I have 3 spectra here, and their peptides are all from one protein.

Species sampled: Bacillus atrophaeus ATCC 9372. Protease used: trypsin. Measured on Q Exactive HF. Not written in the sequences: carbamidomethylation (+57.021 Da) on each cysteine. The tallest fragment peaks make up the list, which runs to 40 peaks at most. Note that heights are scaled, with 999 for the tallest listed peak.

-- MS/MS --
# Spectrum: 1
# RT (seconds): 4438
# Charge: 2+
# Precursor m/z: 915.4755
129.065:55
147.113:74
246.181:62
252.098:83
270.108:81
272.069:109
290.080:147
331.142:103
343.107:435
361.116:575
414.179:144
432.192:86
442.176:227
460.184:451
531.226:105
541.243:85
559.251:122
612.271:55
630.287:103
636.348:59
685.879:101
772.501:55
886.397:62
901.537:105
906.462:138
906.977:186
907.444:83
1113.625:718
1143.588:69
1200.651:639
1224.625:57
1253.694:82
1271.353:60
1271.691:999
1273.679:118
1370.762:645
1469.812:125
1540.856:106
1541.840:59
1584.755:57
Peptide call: ECAVVASPDEIRGSIVK
Certainty: 99%
Labelled peaks: 147.113 [y(1)]; 246.181 [y(2)]; 272.069 [b(2)-18]; 290.080 [b(2)]; 331.142 [internal CAV]; 343.107 [b(3)-18]; 361.116 [b(3)]; 432.192 [a(4)]; 442.176 [b(4)-18]; 460.184 [b(4)]; 541.243 [b(5)-18]; 559.251 [b(5)]; 612.271 [b(6)-18]; 630.287 [b(6)]; 636.348 [y(12)^2]; 685.879 [y(13)^2]; 772.501 [y(7)]; 901.537 [y(8)]; 906.462 [parent-18^2]; 1113.625 [y(10)]; 1200.651 [y(11)]; 1253.694 [y(12)-18]; 1271.691 [y(12)]; 1370.762 [y(13)]; 1469.812 [y(14)]; 1540.856 [y(15)]; 1584.755 [b(15)]

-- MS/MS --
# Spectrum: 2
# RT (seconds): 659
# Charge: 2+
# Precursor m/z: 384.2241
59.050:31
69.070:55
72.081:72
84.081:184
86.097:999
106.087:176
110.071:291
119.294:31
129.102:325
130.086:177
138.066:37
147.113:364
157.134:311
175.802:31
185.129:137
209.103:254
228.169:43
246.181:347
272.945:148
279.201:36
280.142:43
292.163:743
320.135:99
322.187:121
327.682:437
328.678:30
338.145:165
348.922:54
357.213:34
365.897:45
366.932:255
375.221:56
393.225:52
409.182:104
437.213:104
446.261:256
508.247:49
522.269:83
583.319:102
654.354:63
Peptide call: IAHAEVK
Certainty: 99%
Labelled peaks: 72.081 [imm(V)]; 84.081 [imm(K-17)]; 86.097 [imm(L/I)]; 110.071 [imm(H)]; 129.102 [y(1)-18]; 130.086 [y(1)-17]; 147.113 [y(1)]; 157.134 [a(2)]; 185.129 [b(2)]; 209.103 [internal AH]; 228.169 [y(2)-18]; 246.181 [y(2)]; 280.142 [internal AHA]; 292.163 [y(5)^2]; 320.135 [internal HAE-18]; 322.187 [b(3)]; 327.682 [y(6)^2]; 338.145 [internal HAE]; 357.213 [y(3)-18]; 375.221 [y(3)]; 393.225 [b(4)]; 409.182 [internal AHAE]; 437.213 [internal HAEV]; 446.261 [y(4)]; 522.269 [b(5)]; 583.319 [y(5)]; 654.354 [y(6)]

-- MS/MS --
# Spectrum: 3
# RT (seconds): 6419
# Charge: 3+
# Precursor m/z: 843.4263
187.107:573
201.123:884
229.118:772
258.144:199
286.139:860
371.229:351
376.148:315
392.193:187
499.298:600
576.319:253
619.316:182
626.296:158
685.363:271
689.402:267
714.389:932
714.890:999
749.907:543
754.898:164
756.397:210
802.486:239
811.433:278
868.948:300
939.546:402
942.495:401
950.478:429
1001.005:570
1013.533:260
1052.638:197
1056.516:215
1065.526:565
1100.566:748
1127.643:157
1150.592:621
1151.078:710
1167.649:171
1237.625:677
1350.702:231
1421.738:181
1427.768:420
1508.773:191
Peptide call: VEGLETYDLSALHSAVSAGEPLNR
Certainty: 99%
Labelled peaks: 187.107 [internal VS]; 201.123 [a(2)]; 229.118 [b(2)]; 258.144 [a(3)]; 286.139 [b(3)]; 499.298 [y(4)]; 619.316 [y(12)^2]; 685.363 [y(6)]; 754.898 [y(15)^2]; 756.397 [y(7)]; 811.433 [y(16)^2]; 868.948 [y(17)^2]; 942.495 [y(9)]; 950.478 [y(18)^2]; 1001.005 [y(19)^2]; 1013.533 [y(10)]; 1056.516 [y(20)-18^2]; 1065.526 [y(20)^2]; 1100.566 [y(11)]; 1237.625 [y(12)]; 1350.702 [y(13)]; 1421.738 [y(14)]; 1508.773 [y(15)]

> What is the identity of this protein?
Acyl-coenzyme A synthetase (BATR1942_12515, A0ABM5LZX6).

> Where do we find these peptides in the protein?
IAHAEVK (110-116), VEGLETYDLSALHSAVSAGEPLNR (278-301), ECAVVASPDEIRGSIVK (445-461).

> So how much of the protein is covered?
They cover 48 of 531 residues (9%).